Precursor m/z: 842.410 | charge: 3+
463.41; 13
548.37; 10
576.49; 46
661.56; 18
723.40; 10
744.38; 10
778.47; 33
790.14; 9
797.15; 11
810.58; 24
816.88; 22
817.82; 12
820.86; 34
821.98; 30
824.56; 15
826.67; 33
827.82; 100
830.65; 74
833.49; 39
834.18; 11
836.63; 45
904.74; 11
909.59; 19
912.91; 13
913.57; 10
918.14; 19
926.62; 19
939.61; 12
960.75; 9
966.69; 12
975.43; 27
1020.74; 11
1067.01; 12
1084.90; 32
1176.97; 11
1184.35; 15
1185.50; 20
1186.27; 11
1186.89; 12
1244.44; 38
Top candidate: [TMT6plex]-QTIENSQGAYQEAFDISK[TMT6plex] with a calcium ion in place of two protons (+37.947 Da) (unlocalised)
Confidence in the match: about even
Measured neutral mass: 2524.208 Da
Annotation:
  463.41 y2
  576.49 y3
  661.56 b10^2+
  836.63 parent-H2O^3+
  909.59 y6
  912.91 y14^2+
  918.14 b14^2+
  966.69 b15-H2O^2+
  975.43 b15^2+
  1084.90 y17^2+

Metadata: The sample was prepared from Mus musculus. Sample conditions: strain: Diversity Outbred; material: heart; mixed in run: 10 mice of ages 6, 12 and 18 months, both sexes. The digest was prepared with trypsin. MS instrument: Orbitrap Fusion | fragmentation: CID. Fragment m/z values are accurate only to about 0.5.